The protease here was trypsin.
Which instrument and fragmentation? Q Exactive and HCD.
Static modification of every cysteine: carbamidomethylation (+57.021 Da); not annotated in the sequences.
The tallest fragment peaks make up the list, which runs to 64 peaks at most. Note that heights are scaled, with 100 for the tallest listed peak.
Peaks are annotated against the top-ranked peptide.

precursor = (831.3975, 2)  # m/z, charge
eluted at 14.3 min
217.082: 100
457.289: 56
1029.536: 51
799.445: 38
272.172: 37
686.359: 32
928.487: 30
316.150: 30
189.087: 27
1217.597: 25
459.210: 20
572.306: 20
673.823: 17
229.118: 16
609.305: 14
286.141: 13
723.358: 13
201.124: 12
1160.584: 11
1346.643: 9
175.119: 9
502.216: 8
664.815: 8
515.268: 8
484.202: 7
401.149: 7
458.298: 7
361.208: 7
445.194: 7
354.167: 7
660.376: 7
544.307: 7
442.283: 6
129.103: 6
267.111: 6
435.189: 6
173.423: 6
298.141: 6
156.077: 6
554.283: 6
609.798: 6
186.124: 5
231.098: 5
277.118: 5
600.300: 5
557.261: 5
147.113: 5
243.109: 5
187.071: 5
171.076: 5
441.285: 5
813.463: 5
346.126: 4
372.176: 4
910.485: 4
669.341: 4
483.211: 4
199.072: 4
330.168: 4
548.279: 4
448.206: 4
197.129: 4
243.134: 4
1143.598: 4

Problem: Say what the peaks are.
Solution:
* 217.082 = b2
* 457.289 = y4
* 1029.536 = y9
* 799.445 = y7
* 272.172 = y2
* 686.359 = y6
* 928.487 = y8
* 316.150 = b3
* 189.087 = a2
* 1217.597 = y11
* 673.823 = y12(2+)
* 229.118 = int. EV
* 609.305 = y11(2+)
* 286.141 = int. VEG
* 723.358 = y13(2+)
* 201.124 = int. EV-CO
* 1160.584 = y10
* 1346.643 = y12
* 175.119 = y1
* 502.216 = b5
* 664.815 = y12-H2O(2+)
* 515.268 = y9(2+)
* 484.202 = b5-H2O
* 445.194 = b4
* 298.141 = b3-H2O
* 186.124 = int. GK
* 231.098 = int. TE
* 600.300 = y11-H2O(2+)
* 187.071 = int. EG
* 199.072 = b2-H2O
* 243.134 = int. EL

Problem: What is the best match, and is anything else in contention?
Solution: SEVEGMTELNDGKPR [99%]

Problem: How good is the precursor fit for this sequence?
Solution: Against the calculated m/z of 831.3936, the error is +4.7 ppm.

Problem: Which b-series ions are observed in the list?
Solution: b2, b3, b4 and b5.

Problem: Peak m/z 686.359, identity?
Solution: m/z 686.359: y6, the last 6 residues (NDGKPR), charge 1+.

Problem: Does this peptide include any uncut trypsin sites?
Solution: None.